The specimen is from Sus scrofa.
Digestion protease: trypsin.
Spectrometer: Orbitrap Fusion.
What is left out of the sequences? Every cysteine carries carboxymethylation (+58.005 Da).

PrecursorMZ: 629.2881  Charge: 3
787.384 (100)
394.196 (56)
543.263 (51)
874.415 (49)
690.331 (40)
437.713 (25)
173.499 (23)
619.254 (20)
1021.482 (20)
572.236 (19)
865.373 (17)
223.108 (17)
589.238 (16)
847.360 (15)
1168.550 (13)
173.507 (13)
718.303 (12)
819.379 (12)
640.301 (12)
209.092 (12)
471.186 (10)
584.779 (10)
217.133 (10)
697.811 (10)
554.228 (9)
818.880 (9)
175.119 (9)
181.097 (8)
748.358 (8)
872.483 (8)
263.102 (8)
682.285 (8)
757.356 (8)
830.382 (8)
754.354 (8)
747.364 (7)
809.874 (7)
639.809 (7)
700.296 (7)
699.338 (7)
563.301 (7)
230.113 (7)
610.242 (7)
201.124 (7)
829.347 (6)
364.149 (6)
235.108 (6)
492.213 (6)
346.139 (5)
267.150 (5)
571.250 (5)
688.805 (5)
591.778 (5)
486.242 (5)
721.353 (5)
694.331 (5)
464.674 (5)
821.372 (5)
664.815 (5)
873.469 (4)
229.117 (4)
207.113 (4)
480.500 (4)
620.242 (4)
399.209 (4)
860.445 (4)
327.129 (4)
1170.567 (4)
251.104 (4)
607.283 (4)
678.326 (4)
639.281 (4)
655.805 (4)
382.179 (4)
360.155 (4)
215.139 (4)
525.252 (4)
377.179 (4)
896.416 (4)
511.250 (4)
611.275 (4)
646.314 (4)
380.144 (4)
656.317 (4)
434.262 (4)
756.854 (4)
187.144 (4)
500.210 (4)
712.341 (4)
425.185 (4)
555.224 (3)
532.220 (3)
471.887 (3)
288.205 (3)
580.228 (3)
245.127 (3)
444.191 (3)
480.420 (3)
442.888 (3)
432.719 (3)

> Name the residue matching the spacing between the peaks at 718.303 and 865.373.
Observed difference: 147.070. Matching residue: phenylalanine (F). Residue mass: 147.068.

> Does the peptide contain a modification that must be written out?
Nope.

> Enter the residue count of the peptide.
The peptide has 16 residues.

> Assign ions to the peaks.
175.119 [y1] | 209.092 [b2-H2O] | 217.133 [PF-CO internal] | 230.113 [TQ internal] | 235.108 [y4-NH3 2+] | 245.127 [PF internal] | 263.102 [FD internal] | 346.139 [FDT-H2O internal] | 360.155 [PFD internal] | 364.149 [FDT internal] | 382.179 [y3-NH3] | 394.196 [y7 2+] | 399.209 [y3] | 437.713 [y8 2+] | 471.186 [b4-H2O] | 486.242 [y4] | 511.250 [y9 2+] | 525.252 [y5-H2O] | 543.263 [y5] | 572.236 [b5-H2O] | 584.779 [y10 2+] | 639.809 [y11-H2O 2+] | 640.301 [y11-NH3 2+] | 690.331 [y6] | 699.338 [y12 2+] | 700.296 [b6-H2O] | 718.303 [b6] | 756.854 [y13 2+] | 787.384 [y7] | 821.372 [y14-H2O 2+] | 830.382 [y14 2+] | 847.360 [b7-H2O] | 865.373 [b7] | 874.415 [y8] | 1021.482 [y9] | 1168.550 [y10]

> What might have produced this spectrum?
1) EPFDTQFFSPFGSSHR (99%)

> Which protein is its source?
Clusterin (CLU, Q29549), residues 199 to 214 (not unique: other genes encoding it, 13).

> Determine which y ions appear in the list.
y1, y3, y4, y5, y6, y7, y8, y9, y10, y12, y13 and y14.

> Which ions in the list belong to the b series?
b6 and b7.

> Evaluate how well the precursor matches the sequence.
Expected m/z 629.2883; deviation -0.3 ppm.